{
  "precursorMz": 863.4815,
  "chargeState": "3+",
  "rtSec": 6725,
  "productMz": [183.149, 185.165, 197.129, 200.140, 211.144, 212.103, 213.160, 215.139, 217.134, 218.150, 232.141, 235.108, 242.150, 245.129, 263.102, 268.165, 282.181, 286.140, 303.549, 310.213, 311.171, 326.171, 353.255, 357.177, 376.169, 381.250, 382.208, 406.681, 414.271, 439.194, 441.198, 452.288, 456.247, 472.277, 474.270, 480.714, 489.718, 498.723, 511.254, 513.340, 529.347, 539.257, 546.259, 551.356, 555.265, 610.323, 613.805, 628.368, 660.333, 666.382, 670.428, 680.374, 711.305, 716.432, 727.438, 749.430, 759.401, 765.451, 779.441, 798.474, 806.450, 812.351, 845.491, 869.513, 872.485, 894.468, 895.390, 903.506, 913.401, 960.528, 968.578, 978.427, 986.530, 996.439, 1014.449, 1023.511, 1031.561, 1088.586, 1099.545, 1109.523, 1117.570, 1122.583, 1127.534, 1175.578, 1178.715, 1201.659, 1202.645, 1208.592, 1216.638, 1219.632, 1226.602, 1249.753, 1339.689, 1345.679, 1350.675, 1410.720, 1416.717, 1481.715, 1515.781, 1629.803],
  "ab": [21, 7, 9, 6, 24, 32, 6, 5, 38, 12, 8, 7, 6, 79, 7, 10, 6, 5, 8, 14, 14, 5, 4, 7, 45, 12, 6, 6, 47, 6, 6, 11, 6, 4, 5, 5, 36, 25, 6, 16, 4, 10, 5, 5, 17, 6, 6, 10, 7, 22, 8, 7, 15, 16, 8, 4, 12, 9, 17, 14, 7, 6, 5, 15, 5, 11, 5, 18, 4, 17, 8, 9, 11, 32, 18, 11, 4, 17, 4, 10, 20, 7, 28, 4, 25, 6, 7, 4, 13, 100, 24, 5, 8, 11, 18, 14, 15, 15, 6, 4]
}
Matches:
* HSTGGVGDTTTLVLAPLVAAVDVPVAK: very high
Modifications: none; Theoretical neutral mass: 2587.4221 Da; Precursor error: +0.2 ppm; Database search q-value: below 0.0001; From protein: Pyrimidine-nucleoside phosphorylase (pdp, Q99SC3); Observed mass: 2587.423 Da
Marked peaks: y2-H2O = 200.140, y2 = 218.150, int(VAA) = 242.150, int(PVA) = 268.165, int(LAP) = 282.181, int(AVD) = 286.140, int(PLV) = 310.213, int(AAVD) = 357.177, int(VLAP) = 381.250, b9++ = 406.681, y4 = 414.271, int(PLVAA) = 452.288, b11-H2O++ = 498.723, y5 = 513.340, b6 = 539.257, int(PLVAAV) = 551.356, b12-H2O++ = 555.265, b13++ = 613.805, y6 = 628.368, b8 = 711.305, y7 = 727.438, y8 = 798.474, b9 = 812.351, y9 = 869.513, b10-H2O = 895.390, b10 = 913.401, y10 = 968.578, b11-H2O = 996.439, b11 = 1014.449, a12 = 1099.545, b12-H2O = 1109.523, b12 = 1127.534, y12 = 1178.715, b13-H2O = 1208.592, b13 = 1226.602, y13 = 1249.753, b14 = 1339.689, b15 = 1410.720

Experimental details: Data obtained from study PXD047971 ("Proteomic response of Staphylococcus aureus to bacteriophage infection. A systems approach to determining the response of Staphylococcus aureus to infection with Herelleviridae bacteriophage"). The sample was taken from Staphylococcus aureus. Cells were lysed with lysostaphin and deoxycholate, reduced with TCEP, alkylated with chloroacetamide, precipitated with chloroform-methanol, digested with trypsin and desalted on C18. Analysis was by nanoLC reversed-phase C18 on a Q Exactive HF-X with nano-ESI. Recorded for this sample: strain: SA191REV (sequence type 239); material: cells; medium: LB. Cleaved with trypsin.